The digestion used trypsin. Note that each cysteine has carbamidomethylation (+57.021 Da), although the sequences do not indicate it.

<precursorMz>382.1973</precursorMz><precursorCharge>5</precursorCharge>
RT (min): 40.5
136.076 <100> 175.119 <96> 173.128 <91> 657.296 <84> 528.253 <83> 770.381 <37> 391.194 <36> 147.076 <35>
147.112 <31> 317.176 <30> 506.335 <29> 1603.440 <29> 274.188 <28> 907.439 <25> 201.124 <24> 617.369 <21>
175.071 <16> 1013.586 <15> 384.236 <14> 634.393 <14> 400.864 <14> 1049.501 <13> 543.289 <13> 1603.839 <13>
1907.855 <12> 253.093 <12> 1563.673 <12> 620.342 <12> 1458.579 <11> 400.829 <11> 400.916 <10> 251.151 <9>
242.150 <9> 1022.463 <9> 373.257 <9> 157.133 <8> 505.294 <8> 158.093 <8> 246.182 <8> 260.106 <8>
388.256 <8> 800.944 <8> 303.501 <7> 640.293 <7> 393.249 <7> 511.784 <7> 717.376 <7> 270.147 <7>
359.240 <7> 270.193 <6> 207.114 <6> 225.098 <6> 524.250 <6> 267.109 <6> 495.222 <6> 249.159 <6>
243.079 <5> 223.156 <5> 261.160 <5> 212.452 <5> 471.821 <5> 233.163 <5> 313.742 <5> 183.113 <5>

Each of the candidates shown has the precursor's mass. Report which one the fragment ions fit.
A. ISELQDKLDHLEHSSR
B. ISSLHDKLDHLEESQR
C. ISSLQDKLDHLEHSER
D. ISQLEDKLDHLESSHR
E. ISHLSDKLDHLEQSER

Selected: C, ISSLQDKLDHLEHSER.

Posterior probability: 99%
Assigned peaks: 147.08 is int SS-CO, 158.09 is y1-NH3, 173.13 is a2, 175.07 is int SS, 175.12 is y1, 183.11 is b2-H2O, 201.12 is b2, 223.16 is int HL-CO, 225.10 is int HS, 242.15 is int LQ, 251.15 is int HL, 253.09 is int DH, 267.11 is int EH, 270.15 is b3-H2O, 391.19 is y3, 495.22 is int DHLE, 528.25 is y4, 657.30 is y5, 770.38 is y6, 907.44 is y7, 1022.46 is y8